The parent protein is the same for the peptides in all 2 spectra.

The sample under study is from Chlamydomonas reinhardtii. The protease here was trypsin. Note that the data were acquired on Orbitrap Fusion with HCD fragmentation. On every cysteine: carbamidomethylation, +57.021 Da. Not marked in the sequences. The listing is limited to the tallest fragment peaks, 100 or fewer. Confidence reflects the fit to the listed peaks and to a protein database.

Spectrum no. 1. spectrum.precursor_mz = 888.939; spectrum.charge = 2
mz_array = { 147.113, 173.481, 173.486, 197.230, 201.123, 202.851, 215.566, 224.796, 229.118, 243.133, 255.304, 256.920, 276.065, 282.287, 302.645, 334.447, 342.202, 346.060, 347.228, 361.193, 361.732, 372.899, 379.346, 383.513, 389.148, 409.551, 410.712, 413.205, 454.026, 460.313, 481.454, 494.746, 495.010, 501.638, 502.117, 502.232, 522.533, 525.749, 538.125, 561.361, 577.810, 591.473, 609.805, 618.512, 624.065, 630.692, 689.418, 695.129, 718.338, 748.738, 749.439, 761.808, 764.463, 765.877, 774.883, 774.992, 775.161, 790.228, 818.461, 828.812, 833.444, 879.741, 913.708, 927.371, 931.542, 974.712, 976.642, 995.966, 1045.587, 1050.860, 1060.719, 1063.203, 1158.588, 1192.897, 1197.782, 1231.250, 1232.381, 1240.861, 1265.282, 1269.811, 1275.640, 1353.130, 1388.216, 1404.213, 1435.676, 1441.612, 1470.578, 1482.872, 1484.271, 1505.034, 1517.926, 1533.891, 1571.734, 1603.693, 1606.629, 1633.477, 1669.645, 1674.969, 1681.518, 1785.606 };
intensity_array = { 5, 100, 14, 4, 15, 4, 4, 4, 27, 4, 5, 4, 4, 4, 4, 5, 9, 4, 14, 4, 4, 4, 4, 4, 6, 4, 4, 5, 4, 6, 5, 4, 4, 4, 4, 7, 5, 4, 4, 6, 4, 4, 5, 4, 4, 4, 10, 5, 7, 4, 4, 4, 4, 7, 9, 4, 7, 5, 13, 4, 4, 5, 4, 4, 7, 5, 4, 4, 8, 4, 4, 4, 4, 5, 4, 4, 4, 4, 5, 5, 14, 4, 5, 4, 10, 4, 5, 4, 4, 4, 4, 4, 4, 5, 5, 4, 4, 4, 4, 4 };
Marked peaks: {"y1 +K": 147.113, "y3 +TV": 347.228, "y4 +L": 460.313, "y5 +T": 561.361, "y6 +Q": 689.418, "y7 +E": 818.461, "y8 +L": 931.542, "y9 +N": 1045.587, "y11 +DD": 1275.640, "y12 +C": 1435.676, "y12++": 718.338, "y13++ +L": 774.883, "b2 +VE": 229.118, "b3 +L": 342.202, "b4 +C": 502.232, "y13-H2O++": 765.877, "a2": 201.123, "internal LCD": 389.148}
Sequences that fit:
* VELCDDNLEQTLTVK, 0.99

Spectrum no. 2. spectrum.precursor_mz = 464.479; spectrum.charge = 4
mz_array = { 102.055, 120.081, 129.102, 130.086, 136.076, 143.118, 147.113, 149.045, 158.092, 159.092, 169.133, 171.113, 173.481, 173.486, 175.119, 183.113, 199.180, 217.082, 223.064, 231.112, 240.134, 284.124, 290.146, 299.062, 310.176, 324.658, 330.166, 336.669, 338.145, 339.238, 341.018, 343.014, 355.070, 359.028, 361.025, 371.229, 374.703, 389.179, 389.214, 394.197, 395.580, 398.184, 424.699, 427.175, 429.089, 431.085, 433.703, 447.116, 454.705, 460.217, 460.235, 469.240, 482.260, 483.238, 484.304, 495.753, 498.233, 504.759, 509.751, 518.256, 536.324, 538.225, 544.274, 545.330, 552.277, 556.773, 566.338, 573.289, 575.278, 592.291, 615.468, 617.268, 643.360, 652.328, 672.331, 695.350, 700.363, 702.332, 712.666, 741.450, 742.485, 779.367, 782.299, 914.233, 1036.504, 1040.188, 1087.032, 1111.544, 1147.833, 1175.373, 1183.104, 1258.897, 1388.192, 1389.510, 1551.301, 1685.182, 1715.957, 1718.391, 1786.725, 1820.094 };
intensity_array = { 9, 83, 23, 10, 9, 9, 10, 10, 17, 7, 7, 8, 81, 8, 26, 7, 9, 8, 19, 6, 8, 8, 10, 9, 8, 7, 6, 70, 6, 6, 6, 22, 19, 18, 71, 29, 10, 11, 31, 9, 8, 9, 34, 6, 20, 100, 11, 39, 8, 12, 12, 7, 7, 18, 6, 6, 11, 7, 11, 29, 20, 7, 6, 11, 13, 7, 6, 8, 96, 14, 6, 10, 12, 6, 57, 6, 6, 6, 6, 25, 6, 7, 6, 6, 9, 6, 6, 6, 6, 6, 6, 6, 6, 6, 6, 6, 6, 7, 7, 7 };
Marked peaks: {"y1 +R": 175.119, "y2 +D": 290.146, "y3 +V": 389.214, "y4 +E": 518.256, "y5 +G": 575.278, "y6 +P": 672.331, "y6++": 336.669, "b7++": 398.184, "b8++ +A": 433.703, "b9++ +V": 483.238, "b10 +A": 1036.504, "b11++ +F": 592.291, "y1-NH3": 158.092, "b2-H2O": 240.134, "b6-H2O++": 324.658, "b7-H2O++": 389.179, "b8-H2O++": 424.699, "b10-H2O++": 509.751, "a1": 102.055, "internal PGE": 284.124, "internal EAH": 338.145, "Imm-F": 120.081}
Sequences that fit:
* EKAEAHEAVAFPGEVDR, 0.98

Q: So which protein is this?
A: glucose-6-phosphate 1-epimerase (CHLRE_07g347100v5, A8ITZ0).

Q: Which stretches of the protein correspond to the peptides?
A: VELCDDNLEQTLTVK (115-129), EKAEAHEAVAFPGEVDR (173-189).

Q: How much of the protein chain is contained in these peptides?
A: 11% coverage, from 32 of 282 residues.